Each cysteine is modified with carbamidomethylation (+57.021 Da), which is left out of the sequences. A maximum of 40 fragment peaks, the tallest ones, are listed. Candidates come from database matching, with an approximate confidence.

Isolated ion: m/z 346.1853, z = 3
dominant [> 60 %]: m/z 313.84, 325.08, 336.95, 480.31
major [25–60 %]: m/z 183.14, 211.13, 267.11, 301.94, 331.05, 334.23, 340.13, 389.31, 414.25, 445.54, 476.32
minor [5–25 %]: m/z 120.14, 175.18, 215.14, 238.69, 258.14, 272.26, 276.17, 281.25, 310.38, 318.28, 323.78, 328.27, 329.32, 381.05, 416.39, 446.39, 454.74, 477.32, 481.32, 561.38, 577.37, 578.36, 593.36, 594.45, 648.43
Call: EKMSDVSLK (prob. 0.35) or KSENTSITR selected as M+1 (prob. 0.05)
Observed mass: 1035.534 Da
Peak identities under the best match:
ion	m/z
b(4)++	238.69
b(2)	258.14
y(5)-H2O++	272.26
y(5)++	281.25
y(6)++	325.08
b(6)-H2O++	336.95
b(3) or b(7)++	389.31
y(8)++	454.74
b(4)	476.32
y(5)	561.38
y(6)	648.43

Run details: The sample under study is from Staphylococcus aureus subsp. aureus str. Newman. Protein digestion was performed with trypsin. Frag. method: CID. The fragment scans are low resolution (about ±0.5 m/z).